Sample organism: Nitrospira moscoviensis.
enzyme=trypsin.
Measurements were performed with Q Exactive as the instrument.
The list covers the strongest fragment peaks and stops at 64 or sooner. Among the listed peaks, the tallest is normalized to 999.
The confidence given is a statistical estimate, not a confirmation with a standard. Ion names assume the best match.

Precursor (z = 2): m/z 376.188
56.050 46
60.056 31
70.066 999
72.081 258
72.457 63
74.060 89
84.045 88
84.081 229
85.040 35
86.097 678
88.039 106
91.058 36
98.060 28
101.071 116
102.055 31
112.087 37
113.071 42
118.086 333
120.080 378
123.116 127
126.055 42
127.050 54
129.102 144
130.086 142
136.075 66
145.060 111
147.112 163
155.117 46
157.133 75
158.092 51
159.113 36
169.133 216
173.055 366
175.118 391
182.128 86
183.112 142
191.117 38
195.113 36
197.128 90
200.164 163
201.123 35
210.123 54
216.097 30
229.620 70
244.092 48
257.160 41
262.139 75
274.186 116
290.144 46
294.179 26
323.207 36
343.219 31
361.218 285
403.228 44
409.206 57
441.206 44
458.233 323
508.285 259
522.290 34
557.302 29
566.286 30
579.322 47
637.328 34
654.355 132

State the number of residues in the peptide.
7 residues long.

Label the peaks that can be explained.
y_1 175.118; y_2 274.186; y_3 361.218; y_4 508.285; y_5 579.322; b_2 173.055; b_3 244.092; y_1-NH3 158.092; y_2-NH3 257.160; a_1 88.039; a_2 145.060; a_3 216.097; imm V 72.081; imm R-NH3 112.087; imm F 120.080

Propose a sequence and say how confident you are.
DGAFSVR - high, 99%

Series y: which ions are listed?
y1, y2, y3, y4 and y5.

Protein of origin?
HEAT repeat domain-containing protein (NITMOv2_3656, A0A0K2GGG0), residues 336 to 342.

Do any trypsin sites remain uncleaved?
None present.

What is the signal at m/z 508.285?
The ion y_4 accounts for m/z 508.285: the last 4 residues (FSVR), charge 1+.